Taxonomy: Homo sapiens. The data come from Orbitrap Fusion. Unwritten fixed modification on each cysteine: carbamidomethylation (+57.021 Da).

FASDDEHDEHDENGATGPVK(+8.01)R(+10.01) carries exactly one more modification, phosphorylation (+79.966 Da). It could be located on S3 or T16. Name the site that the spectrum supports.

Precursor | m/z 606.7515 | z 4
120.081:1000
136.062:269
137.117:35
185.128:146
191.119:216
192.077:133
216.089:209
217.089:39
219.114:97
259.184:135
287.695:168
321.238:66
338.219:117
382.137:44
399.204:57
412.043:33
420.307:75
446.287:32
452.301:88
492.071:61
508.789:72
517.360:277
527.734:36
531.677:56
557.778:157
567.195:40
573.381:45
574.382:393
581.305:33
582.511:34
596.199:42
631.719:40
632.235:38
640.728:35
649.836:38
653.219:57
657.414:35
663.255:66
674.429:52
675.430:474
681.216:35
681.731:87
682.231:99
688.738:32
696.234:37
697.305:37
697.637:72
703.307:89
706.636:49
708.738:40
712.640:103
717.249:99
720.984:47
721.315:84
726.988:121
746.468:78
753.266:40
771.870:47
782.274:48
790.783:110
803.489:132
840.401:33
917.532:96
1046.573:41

Judged by y6++ at 338.219, y6 at 675.430 and y8 at 803.489, the fit is to S3 and not to T16. The position is S3, as in FAS(+79.97)DDEHDEHDENGATGPVK(+8.01)R(+10.01).

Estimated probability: 99%
Fragment assignments: imm. F at 120.08, y1 at 185.13, a2 at 191.12, b2 at 219.11, y4++ at 259.18, y5++ at 287.70, y2 at 321.24, y6++ at 338.22, int DEH at 382.14, y3 at 420.31, y4 at 517.36, y5 at 574.38, y11++ at 581.31, b11-H3PO4++ at 640.73, y12++ at 649.84, y6-H2O at 657.41, y6 at 675.43, y7 at 746.47, y14++ at 771.87, b14-H3PO4++ at 790.78, y8 at 803.49, y15++ at 840.40, y9 at 917.53, y10 at 1046.57